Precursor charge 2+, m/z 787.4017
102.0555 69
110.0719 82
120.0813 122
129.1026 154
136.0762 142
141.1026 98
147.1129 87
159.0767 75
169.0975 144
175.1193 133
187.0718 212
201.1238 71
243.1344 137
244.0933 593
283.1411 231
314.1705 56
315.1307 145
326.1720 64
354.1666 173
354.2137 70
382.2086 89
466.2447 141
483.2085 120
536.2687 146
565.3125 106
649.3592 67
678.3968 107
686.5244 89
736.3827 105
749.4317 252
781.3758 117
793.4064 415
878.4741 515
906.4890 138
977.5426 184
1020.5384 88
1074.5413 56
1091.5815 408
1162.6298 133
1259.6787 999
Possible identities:
- DAGAPANVEALVQYR (high, 99%)
PTMs: none
Chemical formula: C68H108N20O23
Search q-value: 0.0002
Protein match: Ubiquitin-conjugating enzyme E2, putative (Tb11.01.5790, Q382B7)
Species: Trypanosoma brucei
Neutral mass: 1572.789 Da
Residues whose order the peaks leave open: D1-A2, Q13-Y14
Peak identities:
imm E: 102.0555
imm Y: 136.0762
int. AP-CO: 141.1026
a2: 159.0767
int. AP: 169.0975
y1: 175.1193
b2: 187.0718
b3: 244.0933
int. PAN: 283.1411
int. EAL: 314.1705
b4: 315.1307
int. PANV: 382.2086
y3: 466.2447
y4: 565.3125
y5: 678.3968
y6: 749.4317
y7: 878.4741
y8: 977.5426
y9: 1091.5815
y10: 1162.6298
y11: 1259.6787

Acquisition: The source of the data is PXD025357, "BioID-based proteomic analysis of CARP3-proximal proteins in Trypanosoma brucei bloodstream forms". This sample is of Trypanosoma brucei origin. The sample: material: cells; time: bloodstream form. Protease for the digest: trypsin. Tandem mass spectra were obtained on Q Exactive. The peak lists were processed by MaxQuant, which moves fragments of known charge to their 1+ m/z.